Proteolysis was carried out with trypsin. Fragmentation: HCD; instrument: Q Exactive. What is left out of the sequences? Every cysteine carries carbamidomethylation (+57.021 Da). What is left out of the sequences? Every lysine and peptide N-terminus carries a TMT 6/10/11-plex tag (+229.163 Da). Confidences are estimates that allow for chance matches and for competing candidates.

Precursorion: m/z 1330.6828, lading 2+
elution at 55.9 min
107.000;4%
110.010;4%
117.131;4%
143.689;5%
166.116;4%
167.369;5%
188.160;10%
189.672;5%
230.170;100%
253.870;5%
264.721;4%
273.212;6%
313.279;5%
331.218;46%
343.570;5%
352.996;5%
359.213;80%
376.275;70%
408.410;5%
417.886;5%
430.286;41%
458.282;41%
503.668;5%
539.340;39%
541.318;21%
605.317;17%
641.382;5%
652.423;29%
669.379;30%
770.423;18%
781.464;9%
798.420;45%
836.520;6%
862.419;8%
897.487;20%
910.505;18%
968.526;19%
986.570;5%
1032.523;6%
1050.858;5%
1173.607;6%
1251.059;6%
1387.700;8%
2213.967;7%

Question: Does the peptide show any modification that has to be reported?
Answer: Yes. The peptide carries the following: oxidation on M3.

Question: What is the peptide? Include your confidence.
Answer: EVM[Oxidation]QEVAQLSQFDEELYK (confidence 0.99)

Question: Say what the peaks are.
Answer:
m/z 230.170: whole tag
m/z 331.218: a_1
m/z 359.213: b_1
m/z 376.275: y_1
m/z 430.286: a_2
m/z 458.282: b_2
m/z 539.340: y_2
m/z 541.318: b_3-CH4SO
m/z 605.317: b_3
m/z 652.423: y_3
m/z 669.379: b_4-CH4SO
m/z 781.464: y_4
m/z 798.420: b_5-CH4SO
m/z 862.419: b_5
m/z 897.487: b_6-CH4SO
m/z 910.505: y_5
m/z 968.526: b_7-CH4SO
m/z 1032.523: b_7
m/z 1387.700: y_9

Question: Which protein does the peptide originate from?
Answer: Serine--tRNA ligase, cytoplasmic (Sars1, P26638), residues 232 to 249.